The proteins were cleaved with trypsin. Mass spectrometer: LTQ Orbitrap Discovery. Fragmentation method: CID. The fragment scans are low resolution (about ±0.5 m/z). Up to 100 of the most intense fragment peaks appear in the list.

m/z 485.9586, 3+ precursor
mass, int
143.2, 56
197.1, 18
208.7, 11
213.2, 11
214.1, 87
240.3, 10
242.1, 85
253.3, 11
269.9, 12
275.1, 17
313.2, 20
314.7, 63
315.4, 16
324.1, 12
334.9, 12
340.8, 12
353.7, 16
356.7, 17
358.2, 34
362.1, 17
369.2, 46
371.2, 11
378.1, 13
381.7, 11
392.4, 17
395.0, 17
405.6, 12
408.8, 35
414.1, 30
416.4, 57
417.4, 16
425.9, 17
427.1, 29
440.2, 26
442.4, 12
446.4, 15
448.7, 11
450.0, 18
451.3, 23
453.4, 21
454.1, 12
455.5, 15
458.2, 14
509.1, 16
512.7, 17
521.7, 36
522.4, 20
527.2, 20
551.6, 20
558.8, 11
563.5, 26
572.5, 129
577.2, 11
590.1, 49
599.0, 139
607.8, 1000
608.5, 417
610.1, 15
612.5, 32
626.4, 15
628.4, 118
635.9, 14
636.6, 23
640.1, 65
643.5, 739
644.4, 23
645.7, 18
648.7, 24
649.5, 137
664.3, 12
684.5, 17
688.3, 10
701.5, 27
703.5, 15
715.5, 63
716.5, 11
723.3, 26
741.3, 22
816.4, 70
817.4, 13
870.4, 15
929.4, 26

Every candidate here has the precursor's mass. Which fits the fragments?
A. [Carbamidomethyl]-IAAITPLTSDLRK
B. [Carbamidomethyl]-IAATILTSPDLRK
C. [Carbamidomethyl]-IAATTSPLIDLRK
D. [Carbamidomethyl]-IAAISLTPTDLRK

B
b and y ions that find a matching peak: 10 for A, 19 for B, 10 for C and 9 for D.

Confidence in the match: 0.85
Annotation: 143.2 a1; 214.1 a2; 242.1 b2; 314.7 y5(2+); 358.2 y6(2+); 408.8 y7(2+); 414.1 b4; 416.4 y3; 417.4 y3 isotope; 527.2 b5; 572.5 y10(2+); 599.0 y11-18(2+); 607.8 y11(2+); 628.4 y5; 643.5 y12(2+); 715.5 y6; 716.5 y6 isotope; 741.3 b7; 816.4 y7; 817.4 y7 isotope; 929.4 y8